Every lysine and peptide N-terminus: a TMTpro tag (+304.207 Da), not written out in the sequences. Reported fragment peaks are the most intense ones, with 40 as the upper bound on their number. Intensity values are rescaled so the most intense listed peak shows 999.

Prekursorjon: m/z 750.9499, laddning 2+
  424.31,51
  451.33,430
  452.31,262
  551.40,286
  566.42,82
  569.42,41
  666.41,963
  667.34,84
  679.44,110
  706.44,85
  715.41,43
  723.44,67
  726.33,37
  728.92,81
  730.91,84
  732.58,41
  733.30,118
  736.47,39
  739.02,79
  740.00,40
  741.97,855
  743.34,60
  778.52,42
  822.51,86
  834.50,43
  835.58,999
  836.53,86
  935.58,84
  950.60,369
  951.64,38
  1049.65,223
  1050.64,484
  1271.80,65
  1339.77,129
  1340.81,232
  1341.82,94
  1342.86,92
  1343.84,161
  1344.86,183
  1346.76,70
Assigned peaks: y5 at 835.58; b3 at 666.41; p-H2O 2+ at 741.97; b7 at 1050.64; y1 at 451.33; y6 at 950.60; b2 at 551.40; b1 at 452.31; y7 at 1049.65; y3 at 679.44; b5 at 822.51; y5 isotope at 836.53; b4-NH3 at 706.44; b3 isotope at 667.34; b6 at 935.58; y2 at 566.42; b4 at 723.44; a1 at 424.31; y4 at 778.52; y6 isotope at 951.64
Top candidate: FVN(deam)GVLDK
Posterior probability: 0.99
Modified residues: deamidation on N3
Calculated monoisotopic mass: 1499.8845 Da
Precursor error: +0.5 ppm
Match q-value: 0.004
Measured neutral mass: 1499.885 Da

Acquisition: Proteins were cut into peptides with trypsin. Mass spectrometer Orbitrap Fusion Lumos, fragmentation CID. Fragment tolerance: 0.5 m/z.